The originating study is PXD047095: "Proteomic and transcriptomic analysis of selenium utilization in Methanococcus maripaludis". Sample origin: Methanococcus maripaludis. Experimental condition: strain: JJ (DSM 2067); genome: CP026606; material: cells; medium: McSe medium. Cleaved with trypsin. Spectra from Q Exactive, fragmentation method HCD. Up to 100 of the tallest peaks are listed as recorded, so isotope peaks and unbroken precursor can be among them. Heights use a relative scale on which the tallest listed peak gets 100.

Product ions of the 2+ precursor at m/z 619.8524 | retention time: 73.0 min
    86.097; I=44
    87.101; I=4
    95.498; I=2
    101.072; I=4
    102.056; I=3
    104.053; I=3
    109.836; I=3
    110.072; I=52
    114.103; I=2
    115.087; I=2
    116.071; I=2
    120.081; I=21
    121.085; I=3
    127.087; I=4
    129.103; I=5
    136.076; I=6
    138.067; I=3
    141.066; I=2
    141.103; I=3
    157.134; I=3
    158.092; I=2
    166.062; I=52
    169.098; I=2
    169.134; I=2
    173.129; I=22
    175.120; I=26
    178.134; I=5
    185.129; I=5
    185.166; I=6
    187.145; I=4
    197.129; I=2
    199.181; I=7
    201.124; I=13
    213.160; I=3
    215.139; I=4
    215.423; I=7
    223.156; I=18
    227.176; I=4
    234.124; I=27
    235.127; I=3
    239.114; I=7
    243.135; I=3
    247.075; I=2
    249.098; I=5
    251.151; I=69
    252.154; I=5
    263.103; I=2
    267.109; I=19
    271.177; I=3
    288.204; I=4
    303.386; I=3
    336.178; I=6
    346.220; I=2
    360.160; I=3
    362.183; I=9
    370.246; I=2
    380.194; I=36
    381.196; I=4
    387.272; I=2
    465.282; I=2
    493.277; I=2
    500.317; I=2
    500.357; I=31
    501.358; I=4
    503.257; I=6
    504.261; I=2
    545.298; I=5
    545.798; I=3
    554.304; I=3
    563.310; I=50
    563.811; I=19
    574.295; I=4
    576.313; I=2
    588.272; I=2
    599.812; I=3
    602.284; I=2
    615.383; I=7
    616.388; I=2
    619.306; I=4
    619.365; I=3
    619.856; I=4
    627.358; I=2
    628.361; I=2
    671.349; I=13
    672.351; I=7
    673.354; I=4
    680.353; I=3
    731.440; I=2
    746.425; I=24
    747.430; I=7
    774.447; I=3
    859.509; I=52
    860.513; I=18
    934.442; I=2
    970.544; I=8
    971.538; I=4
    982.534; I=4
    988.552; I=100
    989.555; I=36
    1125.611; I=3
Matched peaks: 175.120 [y1 +R], 288.204 [y2 +L], 387.272 [y3 +V], 500.357 [y4 +L], 615.383 [y5 +D], 746.425 [y6 +M], 859.509 [y7 +I], 988.552 [y8 +E], 1125.611 [y9 +H], 563.310 [y9^2], 251.151 [b2 +IH], 380.194 [b3 +E], 493.277 [b4 +I], 158.092 [y1-NH3], 271.177 [y2-NH3], 370.246 [y3-NH3], 970.544 [y8-H2O], 554.304 [y9-H2O^2], 362.183 [b3-H2O], 223.156 [a2], 465.282 [a4], 619.856 [precursor^2], 185.166 [int LV-CO], 213.160 [int LV], 215.139 [int EI-CO], 239.114 [int HE-CO], 243.135 [int EI], 247.075 [int MD], 249.098 [int HE-H2O], 267.109 [int HE], 360.160 [int IMD], 86.097 [L/I immonium], 102.056 [E immonium], 104.053 [M immonium], 110.072 [H immonium], 87.101 [L/I immonium isotope], 252.154 [b2 isotope], 381.196 [b3 isotope], 501.358 [y4 isotope], 563.811 [y9^2 isotope], 616.388 [y5 isotope], 747.430 [y6 isotope], 860.513 [y7 isotope], 989.555 [y8 isotope]
Best match: IHEIMDLVLR
Certainty: 99%
Chemical formula: C55H95N15O15S
Error: +4.0 ppm
Intensity explained: 69%
Cleavages seen: 9 of 9
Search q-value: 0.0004
Neutral mass: 1237.690 Da